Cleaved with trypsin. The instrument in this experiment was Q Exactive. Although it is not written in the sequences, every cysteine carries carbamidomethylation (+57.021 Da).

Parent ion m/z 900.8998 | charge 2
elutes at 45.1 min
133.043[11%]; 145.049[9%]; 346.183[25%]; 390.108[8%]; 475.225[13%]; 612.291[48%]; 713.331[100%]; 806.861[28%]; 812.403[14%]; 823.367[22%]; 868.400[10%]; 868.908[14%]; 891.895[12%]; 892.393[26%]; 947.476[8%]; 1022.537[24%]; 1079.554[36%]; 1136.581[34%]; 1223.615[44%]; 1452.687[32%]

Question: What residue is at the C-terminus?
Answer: Residue: arginine (R).

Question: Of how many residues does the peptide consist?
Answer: A total of 18 residues.

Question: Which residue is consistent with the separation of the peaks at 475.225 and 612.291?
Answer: The spacing of 137.066 matches histidine (H), whose residue mass is 137.059.

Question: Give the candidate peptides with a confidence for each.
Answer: STCGGDSGGPLVTHEGNR (confidence 99%)

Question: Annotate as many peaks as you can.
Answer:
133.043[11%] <C(cam) immonium>; 145.049[9%] <none>; 346.183[25%] <y3>; 390.108[8%] <CGGD internal>; 475.225[13%] <y4>; 612.291[48%] <y5>; 713.331[100%] <y6>; 806.861[28%] <y16^2+>; 812.403[14%] <y7>; 823.367[22%] <none>; 868.400[10%] <none>; 868.908[14%] <none>; 891.895[12%] <p-18^2+>; 892.393[26%] <p-17^2+>; 947.476[8%] <none>; 1022.537[24%] <y9>; 1079.554[36%] <y10>; 1136.581[34%] <y11>; 1223.615[44%] <y12>; 1452.687[32%] <y15>

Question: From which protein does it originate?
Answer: RE55321p (Jon99Fi, Q8SYK8), residues 211 to 228; the same sequence is also encoded elsewhere (other genes: 1).

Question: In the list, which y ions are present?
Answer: y3, y4, y5, y6, y7, y9, y10, y11, y12, y15 and y16.

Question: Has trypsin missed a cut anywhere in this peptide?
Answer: None were missed.